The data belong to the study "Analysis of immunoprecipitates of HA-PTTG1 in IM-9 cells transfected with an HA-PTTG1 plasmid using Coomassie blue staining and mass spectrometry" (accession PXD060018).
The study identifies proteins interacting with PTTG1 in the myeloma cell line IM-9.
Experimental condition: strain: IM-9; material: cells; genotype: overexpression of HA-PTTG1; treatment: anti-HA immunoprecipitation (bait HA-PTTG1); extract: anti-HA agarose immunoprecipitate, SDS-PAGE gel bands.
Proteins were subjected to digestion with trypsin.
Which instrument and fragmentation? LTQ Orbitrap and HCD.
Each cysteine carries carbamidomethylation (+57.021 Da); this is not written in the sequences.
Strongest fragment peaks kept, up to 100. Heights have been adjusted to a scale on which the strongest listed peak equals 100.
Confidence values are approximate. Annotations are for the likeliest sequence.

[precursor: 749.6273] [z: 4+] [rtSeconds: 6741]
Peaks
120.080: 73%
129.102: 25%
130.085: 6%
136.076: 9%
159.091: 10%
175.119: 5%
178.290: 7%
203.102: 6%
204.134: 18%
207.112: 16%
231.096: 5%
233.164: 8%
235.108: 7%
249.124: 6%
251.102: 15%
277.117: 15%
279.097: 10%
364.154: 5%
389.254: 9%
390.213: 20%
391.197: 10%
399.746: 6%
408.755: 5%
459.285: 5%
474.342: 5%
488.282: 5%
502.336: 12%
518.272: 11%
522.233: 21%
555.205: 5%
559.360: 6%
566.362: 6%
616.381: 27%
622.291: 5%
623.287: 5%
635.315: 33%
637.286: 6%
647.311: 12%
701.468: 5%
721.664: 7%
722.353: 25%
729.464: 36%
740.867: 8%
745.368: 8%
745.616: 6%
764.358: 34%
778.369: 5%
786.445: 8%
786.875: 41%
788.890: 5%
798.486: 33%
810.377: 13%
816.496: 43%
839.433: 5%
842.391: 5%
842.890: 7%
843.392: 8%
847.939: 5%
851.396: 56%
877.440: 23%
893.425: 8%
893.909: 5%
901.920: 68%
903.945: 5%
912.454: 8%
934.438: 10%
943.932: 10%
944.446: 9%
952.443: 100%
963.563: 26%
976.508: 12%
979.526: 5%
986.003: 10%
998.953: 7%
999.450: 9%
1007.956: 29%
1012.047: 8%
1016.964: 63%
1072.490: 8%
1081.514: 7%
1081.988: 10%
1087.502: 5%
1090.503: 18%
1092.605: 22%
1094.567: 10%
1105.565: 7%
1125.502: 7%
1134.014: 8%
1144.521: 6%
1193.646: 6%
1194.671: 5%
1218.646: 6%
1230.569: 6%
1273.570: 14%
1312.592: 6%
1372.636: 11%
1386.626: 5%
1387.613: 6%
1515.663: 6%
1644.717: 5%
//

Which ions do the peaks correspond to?
204.134 -> y2, 390.213 -> y3, 518.272 -> y4, 647.311 -> y5, 810.377 -> y6, 622.291 -> y9^2, 722.353 -> y11^2, 786.875 -> y12^2, 851.396 -> y13^2, 901.920 -> y14^2, 952.443 -> y15^2, 1016.964 -> y16^2, 1090.503 -> y17^2, 1134.014 -> y18^2, 389.254 -> b3, 502.336 -> b4, 559.360 -> b5, 616.381 -> b6, 729.464 -> b7, 816.496 -> b8, 408.755 -> b8^2, 963.563 -> b9, 1092.605 -> b10, 1193.646 -> b11, 129.102 -> y1-H2O, 130.085 -> y1-NH3, 842.391 -> y13-H2O^2, 842.890 -> y13-NH3^2, 943.932 -> y15-NH3^2, 1007.956 -> y16-H2O^2, 1081.988 -> y17-NH3^2, 1125.502 -> y18-NH3^2, 798.486 -> b8-H2O, 399.746 -> b8-H2O^2, 474.342 -> a4, 701.468 -> a7, 745.368 -> parent-NH3^4, 203.102 -> internal-TT, 207.112 -> internal-SF-CO, 231.096 -> internal-ET, 235.108 -> internal-SF, 249.124 -> internal-FE-CO, 277.117 -> internal-FE, 120.080 -> imm. F, 136.076 -> imm. Y, 159.091 -> imm. W, 745.616 -> parent-NH3^4 iso1, 843.392 -> y13-NH3^2 iso1

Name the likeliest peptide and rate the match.
KLFIGGLSFETTEESLRNYYEQWGK [almost certain]
Further peaks fit a co-eluting peptide: DYFEQYGKIEVIEIMTDR, charge 3, m/z 750.36; its peaks: 175.119 -> y1, 279.097 -> b2, 522.233 -> y4, 555.205 -> b4, 635.315 -> y5, 764.358 -> y6, 877.440 -> y7, 976.508 -> y8, 1218.646 -> y10, 1273.570 -> b10, 1372.636 -> b11